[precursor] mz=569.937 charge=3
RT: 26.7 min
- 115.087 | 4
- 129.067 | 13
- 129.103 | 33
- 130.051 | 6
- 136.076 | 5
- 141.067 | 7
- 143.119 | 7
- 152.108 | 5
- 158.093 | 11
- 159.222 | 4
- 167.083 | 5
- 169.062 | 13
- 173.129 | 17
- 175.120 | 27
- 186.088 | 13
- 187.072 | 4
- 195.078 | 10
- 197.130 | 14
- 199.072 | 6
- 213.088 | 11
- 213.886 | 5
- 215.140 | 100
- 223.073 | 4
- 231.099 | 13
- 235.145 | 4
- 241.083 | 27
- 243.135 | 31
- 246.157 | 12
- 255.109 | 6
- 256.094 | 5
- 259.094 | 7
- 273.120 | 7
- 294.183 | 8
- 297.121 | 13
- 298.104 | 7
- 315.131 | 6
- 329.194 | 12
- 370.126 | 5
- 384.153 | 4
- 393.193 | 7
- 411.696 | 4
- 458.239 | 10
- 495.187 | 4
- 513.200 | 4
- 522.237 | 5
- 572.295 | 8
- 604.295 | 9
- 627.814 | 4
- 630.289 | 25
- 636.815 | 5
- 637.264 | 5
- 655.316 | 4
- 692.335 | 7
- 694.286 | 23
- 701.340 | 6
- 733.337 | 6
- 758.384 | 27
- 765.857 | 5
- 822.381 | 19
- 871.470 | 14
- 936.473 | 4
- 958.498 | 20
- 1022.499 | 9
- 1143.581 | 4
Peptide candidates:
1) LEEEGQSLKD(cam)EM(ox)AR: 70%
2) anything else: 30%
Precursor neutral mass: 1706.789 Da
Marked peaks: y1 (175.120), y2 (246.157), y3 (393.193), y4 (522.237), y5 (694.286), y6 (822.381), y6^2+ (411.696), y8 (1022.499), y10^2+ (604.295), y12^2+ (733.337), b2 (243.135), y1-NH3 (158.093), y3-CH4SO (329.194), y4-CH4SO (458.239), y5-CH4SO (630.289), y6-CH4SO (758.384), y7-CH4SO (871.470), y8-CH4SO (958.498), y10-CH4SO (1143.581), y10-CH4SO^2+ (572.295), y12-CH4SO^2+ (701.340), a2 (215.140), internal GQS-H2O (255.109), internal GQS (273.120), internal EGQ-H2O (297.121), internal EGQ (315.131)

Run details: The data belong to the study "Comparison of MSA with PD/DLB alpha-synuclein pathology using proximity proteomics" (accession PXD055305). Organism of origin: Homo sapiens. enzyme=trypsin. Fragmentation was carried out by HCD, with Orbitrap Fusion as the instrument.